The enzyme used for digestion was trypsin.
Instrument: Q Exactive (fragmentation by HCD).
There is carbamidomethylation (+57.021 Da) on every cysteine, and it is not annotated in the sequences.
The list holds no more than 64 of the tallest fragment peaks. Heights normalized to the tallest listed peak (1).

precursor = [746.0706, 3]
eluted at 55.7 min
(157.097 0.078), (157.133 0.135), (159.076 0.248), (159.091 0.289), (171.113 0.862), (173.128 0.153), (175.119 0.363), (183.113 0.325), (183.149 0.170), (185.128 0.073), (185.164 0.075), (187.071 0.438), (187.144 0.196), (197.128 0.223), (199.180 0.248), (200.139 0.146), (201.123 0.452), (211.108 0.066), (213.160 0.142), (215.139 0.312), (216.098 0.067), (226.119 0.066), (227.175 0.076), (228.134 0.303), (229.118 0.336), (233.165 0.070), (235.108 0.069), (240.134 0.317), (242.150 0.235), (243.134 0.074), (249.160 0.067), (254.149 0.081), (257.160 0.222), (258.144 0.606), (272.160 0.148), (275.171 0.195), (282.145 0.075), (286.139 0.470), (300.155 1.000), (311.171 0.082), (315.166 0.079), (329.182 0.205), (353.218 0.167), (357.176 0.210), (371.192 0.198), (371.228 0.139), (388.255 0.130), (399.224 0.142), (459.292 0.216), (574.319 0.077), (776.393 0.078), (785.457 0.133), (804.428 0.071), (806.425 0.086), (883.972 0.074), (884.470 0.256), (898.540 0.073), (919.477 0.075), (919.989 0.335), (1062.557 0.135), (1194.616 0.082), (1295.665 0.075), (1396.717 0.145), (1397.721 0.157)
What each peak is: b3 at 300.155 | b2 at 171.113 | y2-NH3 at 258.144 | int. GEV at 286.139 | int. VAG at 228.134 | y2-H2O at 257.160 | y4 at 459.292 | int. GEVA at 357.176 | int. AGVT at 329.182 | y2 at 275.171 | y12 isotope at 1397.721 | a3 at 272.160 | y12 at 1396.717 | b4 at 399.224 | y3-NH3 at 371.228 | y3 at 388.255 | y10 at 1194.616 | y5 at 574.319 | b3-H2O at 282.145 | y11 at 1295.665 | y16^2 at 883.972 | y7 at 804.428
Suggested sequence: LGEVAGVTLTTFKDMVDALQK, very high
Monoisotopic mass: 2235.1821 Da | Matched intensity: 43% | Backbone bonds with an ion: 12 of 20 | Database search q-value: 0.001 | Residues the ladder does not order: L1-G2, G6-L9, F12-D14, M15-V16, Q20-K21